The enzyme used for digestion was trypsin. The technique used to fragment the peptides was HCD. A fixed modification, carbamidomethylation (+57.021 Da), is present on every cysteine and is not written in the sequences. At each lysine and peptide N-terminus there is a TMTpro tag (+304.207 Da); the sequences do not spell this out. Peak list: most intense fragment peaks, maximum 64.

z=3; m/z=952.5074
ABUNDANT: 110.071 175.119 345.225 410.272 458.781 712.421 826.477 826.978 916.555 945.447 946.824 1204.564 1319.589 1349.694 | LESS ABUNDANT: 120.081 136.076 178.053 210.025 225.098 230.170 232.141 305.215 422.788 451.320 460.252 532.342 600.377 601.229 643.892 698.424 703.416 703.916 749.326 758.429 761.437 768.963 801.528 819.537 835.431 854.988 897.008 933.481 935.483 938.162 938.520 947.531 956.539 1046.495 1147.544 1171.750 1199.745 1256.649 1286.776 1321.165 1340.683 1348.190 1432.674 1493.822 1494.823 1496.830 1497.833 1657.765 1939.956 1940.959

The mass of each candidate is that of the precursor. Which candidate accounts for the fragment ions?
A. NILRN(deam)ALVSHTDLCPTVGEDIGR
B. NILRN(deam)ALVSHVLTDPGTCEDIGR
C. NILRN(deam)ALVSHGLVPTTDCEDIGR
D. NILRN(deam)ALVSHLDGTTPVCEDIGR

Final answer: D, NILRN(deam)ALVSHLDGTTPVCEDIGR.

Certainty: 99%
Labelled peaks: H immonium at 110.07, y1 at 175.12, internal-SH at 225.10, y2 at 232.14, intact tag at 305.22, y3 at 345.23, b5^2 at 458.78, y4 at 460.25, b2 at 532.34, b8^2 at 600.38, internal-PVCED at 601.23, b9^2 at 643.89, b10-H2O^2 at 703.42, b10-H2O^2+i at 703.92, b10^2 at 712.42, y6 at 749.33, b11^2 at 768.96, b4 at 801.53, b12^2 at 826.48, b12^2+i at 826.98, b13^2 at 854.99, b5 at 916.56, y8 at 945.45, p-NH3^3 at 946.82, b15-NH3^2 at 947.53, y9 at 1046.50, y10 at 1147.54, a8 at 1171.75, b8 at 1199.75, y11 at 1204.56, b9 at 1286.78, y12 at 1319.59, y13 at 1432.67, y18 at 1939.96, y18+i at 1940.96